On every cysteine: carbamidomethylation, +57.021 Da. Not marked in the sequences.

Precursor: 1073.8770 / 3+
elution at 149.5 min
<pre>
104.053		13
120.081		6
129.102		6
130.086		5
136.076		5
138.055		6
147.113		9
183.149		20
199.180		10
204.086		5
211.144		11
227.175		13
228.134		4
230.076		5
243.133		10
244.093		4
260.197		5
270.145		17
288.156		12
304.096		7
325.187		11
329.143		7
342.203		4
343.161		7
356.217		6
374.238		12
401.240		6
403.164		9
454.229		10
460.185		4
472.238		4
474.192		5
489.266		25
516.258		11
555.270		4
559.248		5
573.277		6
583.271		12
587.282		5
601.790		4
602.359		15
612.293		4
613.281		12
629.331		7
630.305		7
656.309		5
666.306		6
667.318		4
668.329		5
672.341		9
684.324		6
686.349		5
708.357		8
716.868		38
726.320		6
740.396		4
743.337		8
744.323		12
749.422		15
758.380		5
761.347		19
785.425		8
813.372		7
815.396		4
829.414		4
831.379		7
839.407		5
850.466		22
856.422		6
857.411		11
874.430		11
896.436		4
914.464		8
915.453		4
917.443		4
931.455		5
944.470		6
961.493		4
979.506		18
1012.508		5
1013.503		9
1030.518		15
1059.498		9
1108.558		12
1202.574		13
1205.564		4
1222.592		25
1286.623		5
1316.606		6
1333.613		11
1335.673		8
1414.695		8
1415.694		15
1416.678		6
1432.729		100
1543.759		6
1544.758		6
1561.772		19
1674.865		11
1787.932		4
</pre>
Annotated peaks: 1432.729 [y12] | 716.868 [y12^2] | 489.266 [y4] | 1222.592 [y10] | 850.466 [y7] | 183.149 [internal PL-CO] | 1561.772 [y13] | 761.347 [b7] | 979.506 [y8] | 270.145 [b3-H2O] | 1030.518 [b10] | 602.359 [y5] | 1415.694 [y12-NH3] | 749.422 [y6] | 1202.574 [b12] | 104.053 [M immonium] | 227.175 [internal LL] | 1108.558 [y9] | 613.281 [b6-NH3] | 374.238 [y3] | 744.323 [b7-NH3] | 288.156 [b3] | 583.271 [internal PLNEE] | 516.258 [b5] | 325.187 [internal PLN] | 1674.865 [y14] | 211.144 [internal PL] | 874.430 [b8] | 1333.613 [b13] | 857.411 [b8-NH3] | 199.180 [internal LL-CO] | 454.229 [internal EPLN] | 243.133 [internal LE] | 147.113 [y1] | 403.164 [internal VGDM] | 1013.503 [b10-NH3] | 1335.673 [y11] | 708.357 [y12-NH3^2] | 743.337 [b7-H2O] | 630.305 [b6] | 329.143 [internal GVGD] | 304.096 [internal GDM] | 343.161 [internal LDN] | 120.081 [F immonium] | 1544.758 [y13-NH3] | 129.102 [y1-H2O] | 1543.759 [y13-H2O] | 356.217 [internal LLE] | 856.422 [b8-H2O] | 401.240 [b4] | 1012.508 [b10-H2O] | 130.086 [y1-NH3] | 931.455 [b9] | 230.076 [internal DN] | 260.197 [y2] | 244.093 [internal NE] | 228.134 [internal LN] | 961.493 [y8-H2O] | 612.293 [b6-H2O] | 1205.564 [y10-NH3] | 472.238 [y4-NH3] | 1787.932 [y15] | 829.414 [y14-NH3^2] | 342.203 [internal LLD]
Hits:
1. SSLLDNMIGVGDMVLLEPLNEETFIDNLK [99%]
Modifications: none
Formula: C141H231N33O48S2
Intensity explained: 79%
Bond coverage: 25 of 28
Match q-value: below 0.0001
Protein: Unconventional myosin-Ib (Myo1b, P46735)
Protein positions: 8-36
Protein's organism: Mus musculus
Order not fixed by the main ion series: S1-L3, G11-D12

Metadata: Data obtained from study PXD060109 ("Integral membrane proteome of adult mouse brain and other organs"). The sample analysed here came from Mus musculus. Recorded for this sample: genotype: wild type; material: lung; extract: integral membrane fraction (carbonate-extracted); time: adult. Cleavage enzyme: trypsin.